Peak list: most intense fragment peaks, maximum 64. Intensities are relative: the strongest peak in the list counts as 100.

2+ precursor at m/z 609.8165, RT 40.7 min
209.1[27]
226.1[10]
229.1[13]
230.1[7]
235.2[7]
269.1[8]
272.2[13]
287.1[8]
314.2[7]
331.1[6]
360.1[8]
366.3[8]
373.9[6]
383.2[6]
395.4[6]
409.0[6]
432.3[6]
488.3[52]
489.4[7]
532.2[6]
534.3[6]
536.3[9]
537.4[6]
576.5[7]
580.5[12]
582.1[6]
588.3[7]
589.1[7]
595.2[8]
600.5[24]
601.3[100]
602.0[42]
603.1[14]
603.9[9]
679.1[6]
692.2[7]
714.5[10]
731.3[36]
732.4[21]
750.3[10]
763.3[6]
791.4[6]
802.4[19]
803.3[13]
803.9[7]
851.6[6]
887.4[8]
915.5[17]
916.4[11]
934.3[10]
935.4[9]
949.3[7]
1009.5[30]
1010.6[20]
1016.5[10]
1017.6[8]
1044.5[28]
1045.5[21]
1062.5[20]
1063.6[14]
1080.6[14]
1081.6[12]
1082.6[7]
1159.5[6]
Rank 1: RQSMLDAIER (60%); alternatively RNSMLEAIER (30%)
More than one sequence is compatible with the scan.
Observed mass: 1217.618 Da
Fragment annotation, taking the likeliest candidate:
y2-NH3	287.1
b6++	366.3
y4	488.3
y4 iso1	489.4
a5	588.3
b6	731.3
b6 iso1	732.4
b7	802.4
a8	887.4
b8	915.5
b8 iso1	916.4
y8	934.3
a9	1016.5
b9	1044.5
y9	1062.5
y9 iso1	1063.6

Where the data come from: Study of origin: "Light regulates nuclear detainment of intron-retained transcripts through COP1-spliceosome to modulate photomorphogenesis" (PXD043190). The sample analysed here came from Arabidopsis thaliana. The sample: genotype: DCS5 overexpression (YFP tag); treatment: immunoprecipitation bait DCS5 (YFP tag). Protease for the digest: trypsin. MS instrument: Orbitrap Fusion | fragmentation: HCD. Fragments were measured at unit resolution, so match them within 0.5 m/z.